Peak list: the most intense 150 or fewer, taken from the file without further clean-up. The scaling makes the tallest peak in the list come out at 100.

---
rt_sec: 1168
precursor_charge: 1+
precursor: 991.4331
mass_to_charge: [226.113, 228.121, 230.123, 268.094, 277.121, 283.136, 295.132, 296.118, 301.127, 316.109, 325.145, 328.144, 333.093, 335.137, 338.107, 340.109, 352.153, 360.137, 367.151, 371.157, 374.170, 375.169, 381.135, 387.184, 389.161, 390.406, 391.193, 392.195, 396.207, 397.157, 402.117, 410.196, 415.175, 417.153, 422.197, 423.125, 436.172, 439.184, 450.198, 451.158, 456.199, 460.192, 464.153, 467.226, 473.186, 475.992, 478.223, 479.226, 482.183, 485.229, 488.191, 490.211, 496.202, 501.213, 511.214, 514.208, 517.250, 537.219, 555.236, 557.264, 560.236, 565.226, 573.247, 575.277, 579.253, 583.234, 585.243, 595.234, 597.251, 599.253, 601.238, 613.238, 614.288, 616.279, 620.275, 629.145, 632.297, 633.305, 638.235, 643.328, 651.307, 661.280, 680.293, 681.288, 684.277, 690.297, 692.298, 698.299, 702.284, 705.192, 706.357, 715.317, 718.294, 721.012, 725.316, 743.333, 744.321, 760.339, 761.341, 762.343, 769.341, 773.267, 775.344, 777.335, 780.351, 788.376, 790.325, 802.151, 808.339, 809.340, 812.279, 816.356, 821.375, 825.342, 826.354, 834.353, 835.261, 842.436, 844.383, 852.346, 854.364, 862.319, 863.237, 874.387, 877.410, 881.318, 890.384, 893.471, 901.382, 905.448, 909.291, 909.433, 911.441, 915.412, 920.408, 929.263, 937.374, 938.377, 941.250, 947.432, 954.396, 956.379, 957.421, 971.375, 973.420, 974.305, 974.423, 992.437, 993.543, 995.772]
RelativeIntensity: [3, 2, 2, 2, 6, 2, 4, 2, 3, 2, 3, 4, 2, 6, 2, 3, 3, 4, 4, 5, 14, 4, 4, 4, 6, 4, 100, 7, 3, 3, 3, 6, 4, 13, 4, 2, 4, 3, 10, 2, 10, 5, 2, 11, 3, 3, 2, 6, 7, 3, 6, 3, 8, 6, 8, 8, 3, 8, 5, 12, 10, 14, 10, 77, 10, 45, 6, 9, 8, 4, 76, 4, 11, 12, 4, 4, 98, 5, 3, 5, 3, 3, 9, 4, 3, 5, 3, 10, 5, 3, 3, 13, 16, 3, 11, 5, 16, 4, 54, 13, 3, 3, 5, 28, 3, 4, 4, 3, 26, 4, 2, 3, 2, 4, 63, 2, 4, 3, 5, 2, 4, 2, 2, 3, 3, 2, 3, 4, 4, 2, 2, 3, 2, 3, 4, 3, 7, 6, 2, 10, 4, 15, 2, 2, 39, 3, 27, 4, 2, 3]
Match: TEEGPSPQF - high, 99%
Calculated monoisotopic mass: 990.4294 Da | Precursor error: -3.6 ppm | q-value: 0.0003 | Protein match: Programmed cell death protein 2-like (PDCD2L, Q9BRP1) | Location: 134-142 | Residues whose order the peaks leave open: none
Peak labels: 391.193 [y3], 478.223 [y4], 575.277 [y5], 632.297 [y6], 761.341 [y7], 890.384 [y8], 360.137 [b3], 417.153 [b4], 514.208 [b5], 601.238 [b6], 698.299 [b7], 826.354 [b8], 557.264 [y5-H2O], 614.288 [y6-H2O], 743.333 [y7-H2O], 744.321 [y7-NH3], 496.202 [b5-H2O], 583.234 [b6-H2O], 680.293 [b7-H2O], 808.339 [b8-H2O], 389.161 [a4], 573.247 [a6], 973.420 [prec-H2O], 226.113 [internal PQ], 316.109 [internal EEG], 371.157 [internal EGPS], 410.196 [internal PSPQ], 392.195 [y3 iso1], 633.305 [y6 iso1], 681.288 [b7-H2O iso1], 762.343 [y7 iso1], 809.340 [b8-H2O iso1], 974.423 [prec-H2O iso1]

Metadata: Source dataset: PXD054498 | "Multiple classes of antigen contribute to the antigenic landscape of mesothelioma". Biological source: Homo sapiens. Recorded for this sample: material: pleural effusion cells; clinical group: epithelioid malignant pleural mesothelioma; extract: HLA class I peptides (W6/32 immunoprecipitation). Protease treatment was omitted before the peptides were measured. Source instrument: Bruker Daltonics timsTOF series.